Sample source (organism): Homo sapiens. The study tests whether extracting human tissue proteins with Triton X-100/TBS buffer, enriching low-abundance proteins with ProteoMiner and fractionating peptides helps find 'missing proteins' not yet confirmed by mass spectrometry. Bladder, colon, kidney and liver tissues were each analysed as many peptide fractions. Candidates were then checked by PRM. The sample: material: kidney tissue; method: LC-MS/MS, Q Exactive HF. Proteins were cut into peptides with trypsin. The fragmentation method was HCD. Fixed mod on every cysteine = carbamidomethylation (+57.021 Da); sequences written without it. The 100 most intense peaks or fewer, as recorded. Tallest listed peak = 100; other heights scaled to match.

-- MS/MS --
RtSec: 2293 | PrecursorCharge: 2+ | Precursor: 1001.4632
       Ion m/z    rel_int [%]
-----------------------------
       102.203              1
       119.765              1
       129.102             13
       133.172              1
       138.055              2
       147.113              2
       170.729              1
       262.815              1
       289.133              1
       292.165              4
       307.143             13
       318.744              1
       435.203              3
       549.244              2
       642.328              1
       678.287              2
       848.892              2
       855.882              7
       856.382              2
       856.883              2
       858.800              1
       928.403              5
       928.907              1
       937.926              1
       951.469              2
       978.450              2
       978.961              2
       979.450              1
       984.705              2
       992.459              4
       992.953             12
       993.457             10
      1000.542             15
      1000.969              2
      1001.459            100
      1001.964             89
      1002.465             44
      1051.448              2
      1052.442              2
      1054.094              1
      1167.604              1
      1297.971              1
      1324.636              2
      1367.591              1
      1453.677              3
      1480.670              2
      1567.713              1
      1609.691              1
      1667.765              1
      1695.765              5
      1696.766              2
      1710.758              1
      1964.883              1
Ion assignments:
y1-H2O: 129.102
y1: 147.113
y2-H2O: 289.133
b2: 292.165
y2: 307.143
y4: 435.203
y5: 549.244
y6: 678.287
y14²⁺: 855.882
y14²⁺ M+1: 856.382
y14²⁺ M+2: 856.883
b15²⁺: 928.403
b15²⁺ M+1: 928.907
b7: 951.469
precursor-H2O²⁺: 992.459
precursor-NH3²⁺: 992.953
precursor-NH3²⁺ M+1: 993.457
precursor²⁺: 1001.459
precursor²⁺ M+1: 1001.964
precursor²⁺ M+2: 1002.465
y9: 1051.448
b10: 1324.636
y11: 1367.591
b11: 1453.677
y12: 1480.670
b12: 1567.713
y13: 1609.691
b14: 1695.765
b14 M+1: 1696.766
y14: 1710.758
Top hit: YKTELCRPFEENGACK
Conf.: 99%
Formula: C85H132N24O28S2; Taxon: Homo sapiens; Neutral mass: 2000.912 Da